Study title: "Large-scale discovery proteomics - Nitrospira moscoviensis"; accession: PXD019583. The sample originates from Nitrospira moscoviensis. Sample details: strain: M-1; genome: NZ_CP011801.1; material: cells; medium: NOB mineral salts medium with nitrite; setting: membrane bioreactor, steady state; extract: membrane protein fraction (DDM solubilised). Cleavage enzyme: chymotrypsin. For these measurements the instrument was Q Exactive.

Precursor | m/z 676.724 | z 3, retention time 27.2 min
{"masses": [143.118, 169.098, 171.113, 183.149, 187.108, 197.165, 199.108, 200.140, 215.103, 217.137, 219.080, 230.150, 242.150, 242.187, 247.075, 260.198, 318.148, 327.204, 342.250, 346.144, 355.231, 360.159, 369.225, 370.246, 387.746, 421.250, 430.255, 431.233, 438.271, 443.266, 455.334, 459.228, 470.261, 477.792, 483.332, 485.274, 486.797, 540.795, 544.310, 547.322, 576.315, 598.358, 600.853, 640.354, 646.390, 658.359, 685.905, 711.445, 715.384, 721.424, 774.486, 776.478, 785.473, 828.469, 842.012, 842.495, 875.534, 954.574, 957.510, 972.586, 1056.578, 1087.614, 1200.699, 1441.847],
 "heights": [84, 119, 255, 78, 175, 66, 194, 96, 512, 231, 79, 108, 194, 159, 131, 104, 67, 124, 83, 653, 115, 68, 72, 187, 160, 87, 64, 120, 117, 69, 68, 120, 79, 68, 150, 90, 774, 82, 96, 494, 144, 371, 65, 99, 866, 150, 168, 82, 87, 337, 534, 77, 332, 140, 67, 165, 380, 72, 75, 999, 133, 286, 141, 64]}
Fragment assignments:
ion	m/z
int(GI-CO)	143.118
int(GI)	171.113
a2	187.108
int(PT)	199.108
int(KA)	200.140
b2	215.103
int(DM-CO)	219.080
int(TK)	230.150
int(AGI)	242.150
int(IK)	242.187
int(DM)	247.075
a3	318.148
int(PTK)	327.204
b3	346.144
int(DMI)	360.159
int(IKAG)	370.246
y7^2	387.746
a4	431.233
y8^2	438.271
y4-NH3	443.266
b4	459.228
y9-H2O^2	477.792
y9^2	486.797
y10^2	544.310
y5	547.322
y11^2	600.853
b6-H2O	640.354
y6	646.390
b6	658.359
y13^2	685.905
b7	715.384
y14^2	721.424
y7	774.486
y15^2	785.473
b8	828.469
y16^2	842.012
y8	875.534
y9-H2O	954.574
y9	972.586
b10	1056.578
y10	1087.614
y11	1200.699
y14	1441.847
Potential peptides:
1. VDMIKAGIIDPTKVSRTAL (0.99)
Monoisotopic mass: 2027.1449 Da
Explained intensity: 81%
Backbone bonds with an ion: 13 of 18
Species: Nitrospira moscoviensis